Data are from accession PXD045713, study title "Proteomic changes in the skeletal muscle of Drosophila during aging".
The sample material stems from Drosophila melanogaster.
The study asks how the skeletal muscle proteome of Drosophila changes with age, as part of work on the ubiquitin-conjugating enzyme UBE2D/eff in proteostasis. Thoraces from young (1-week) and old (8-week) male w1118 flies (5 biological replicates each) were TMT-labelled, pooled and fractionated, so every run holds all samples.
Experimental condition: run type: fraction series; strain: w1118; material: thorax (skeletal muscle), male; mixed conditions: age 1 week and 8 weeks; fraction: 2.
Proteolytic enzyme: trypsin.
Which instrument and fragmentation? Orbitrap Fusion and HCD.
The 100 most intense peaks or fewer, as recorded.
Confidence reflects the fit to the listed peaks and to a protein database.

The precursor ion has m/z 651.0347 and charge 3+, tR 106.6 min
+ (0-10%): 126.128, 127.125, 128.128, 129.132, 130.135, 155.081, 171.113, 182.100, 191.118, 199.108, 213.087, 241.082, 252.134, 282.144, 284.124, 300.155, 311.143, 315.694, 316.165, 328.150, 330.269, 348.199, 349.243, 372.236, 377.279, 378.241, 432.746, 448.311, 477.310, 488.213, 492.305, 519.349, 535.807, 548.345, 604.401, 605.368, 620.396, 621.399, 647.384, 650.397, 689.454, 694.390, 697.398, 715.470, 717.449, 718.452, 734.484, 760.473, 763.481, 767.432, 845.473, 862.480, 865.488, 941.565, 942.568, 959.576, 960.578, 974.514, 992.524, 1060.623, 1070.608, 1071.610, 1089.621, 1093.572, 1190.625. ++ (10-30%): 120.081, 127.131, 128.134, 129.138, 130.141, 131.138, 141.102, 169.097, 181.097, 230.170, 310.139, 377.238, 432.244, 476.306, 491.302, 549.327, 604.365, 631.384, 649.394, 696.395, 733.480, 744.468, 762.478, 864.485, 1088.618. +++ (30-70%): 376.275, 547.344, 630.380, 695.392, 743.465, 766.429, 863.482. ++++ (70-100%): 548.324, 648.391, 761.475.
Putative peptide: [TMT6plex]-FVATLPTEPAFGDK[TMT6plex] (confidence 99%)
Elemental formula: C86[13C]8H145N17[15N]2O25 | Calculated mass: 1950.0868 Da | Intensity explained: 95% | Bond coverage: 13 of 13 | Neutral mass: 1950.082 Da
Assigned peaks: 120.081: imm F, 126.128: tag reporter, 127.125: tag reporter, 127.131: tag reporter, 128.128: tag reporter, 128.134: tag reporter, 129.132: tag reporter, 129.138: tag reporter, 130.135: tag reporter, 130.141: tag reporter, 131.138: tag reporter, 141.102: PA-CO internal, 169.097: PA internal, 171.113: VA internal, 181.097: PT-H2O internal, 182.100: PT-H2O internal 13C, 199.108: PT internal, 230.170: intact tag, 310.139: PTE-H2O internal, 311.143: PTE-H2O internal 13C, 316.165: PAF internal, 328.150: PTE internal, 348.199: y4++, 349.243: a1, 376.275: y1, 377.238: b1, 377.279: y1 13C, 378.241: b1 13C, 432.244: y6++, 432.746: y6++ 13C, 448.311: a2, 476.306: b2, 477.310: b2 13C, 488.213: PAFGD internal, 491.302: y2, 492.305: y2 13C, 519.349: a3, 547.344: b3, 548.324: y3, 548.345: b3 13C, 549.327: y3 13C, 620.396: a4, 621.399: a4 13C, 630.380: b4-H2O, 631.384: b4-H2O 13C, 648.391: b4, 649.394: b4 13C, 650.397: b4 13C2, 695.392: y4, 696.395: y4 13C, 697.398: y4 13C2, 733.480: a5, 734.484: a5 13C, 743.465: b5-H2O, 744.468: b5-H2O 13C, 761.475: b5, 762.478: b5 13C, 763.481: b5 13C2, 766.429: y5, 767.432: y5 13C, 845.473: y6-H2O, 863.482: y6, 864.485: y6 13C, 865.488: y6 13C2, 941.565: b7-H2O, 942.568: b7-H2O 13C, 959.576: b7, 960.578: b7 13C, 974.514: y7-H2O, 992.524: y7, 1060.623: a8, 1070.608: b8-H2O, 1071.610: b8-H2O 13C, 1088.618: b8, 1089.621: b8 13C, 1093.572: y8, 1190.625: y9